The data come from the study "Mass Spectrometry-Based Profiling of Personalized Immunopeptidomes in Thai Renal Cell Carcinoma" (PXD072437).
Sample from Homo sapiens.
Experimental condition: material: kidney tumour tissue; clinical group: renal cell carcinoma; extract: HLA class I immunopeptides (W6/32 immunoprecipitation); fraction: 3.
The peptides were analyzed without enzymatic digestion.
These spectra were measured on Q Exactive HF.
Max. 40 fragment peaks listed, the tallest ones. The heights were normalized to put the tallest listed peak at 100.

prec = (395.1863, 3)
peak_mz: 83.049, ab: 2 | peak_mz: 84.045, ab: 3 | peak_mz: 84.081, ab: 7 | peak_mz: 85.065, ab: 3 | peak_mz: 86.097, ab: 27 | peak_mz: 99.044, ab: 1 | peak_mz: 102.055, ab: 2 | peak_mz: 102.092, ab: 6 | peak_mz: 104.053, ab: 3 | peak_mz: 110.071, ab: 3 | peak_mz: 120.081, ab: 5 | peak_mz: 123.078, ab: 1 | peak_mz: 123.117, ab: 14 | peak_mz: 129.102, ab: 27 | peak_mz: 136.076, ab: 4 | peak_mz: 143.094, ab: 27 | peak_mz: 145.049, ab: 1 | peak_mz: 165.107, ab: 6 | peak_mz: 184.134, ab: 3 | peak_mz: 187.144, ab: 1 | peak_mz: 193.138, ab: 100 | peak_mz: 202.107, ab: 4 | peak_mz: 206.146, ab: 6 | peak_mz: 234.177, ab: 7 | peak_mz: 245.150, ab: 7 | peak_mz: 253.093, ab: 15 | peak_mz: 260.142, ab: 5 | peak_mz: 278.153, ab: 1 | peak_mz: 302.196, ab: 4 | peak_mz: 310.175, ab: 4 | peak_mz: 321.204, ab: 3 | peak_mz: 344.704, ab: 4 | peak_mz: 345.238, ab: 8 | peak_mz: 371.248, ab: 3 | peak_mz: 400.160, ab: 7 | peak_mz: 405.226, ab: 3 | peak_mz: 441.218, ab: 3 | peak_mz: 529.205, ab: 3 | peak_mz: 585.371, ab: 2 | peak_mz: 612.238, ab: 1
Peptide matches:
  DHFETIMKY 0.99
Molecular formula: C54H78N12O16S; Calculated mass: 1182.5379 Da; Error: -0.7 ppm; Share of listed intensity explained: 26%; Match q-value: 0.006; From protein: Bifunctional glutamate/proline--tRNA ligase (EPRS1, P07814); Location: 271-279; Protein's organism: Homo sapiens; Precursor neutral mass: 1182.537 Da
Assigned peaks: y2 at 310.18 | y3 at 441.22 | b2 at 253.09 | b3 at 400.16 | b4 at 529.21 | b5-H2O at 612.24 | imm(E-H2O) at 84.05 | imm(K-NH3) at 84.08 | imm(L/I) at 86.10 | imm(E) at 102.06 | imm(M) at 104.05 | imm(H) at 110.07 | imm(F) at 120.08 | imm(Y) at 136.08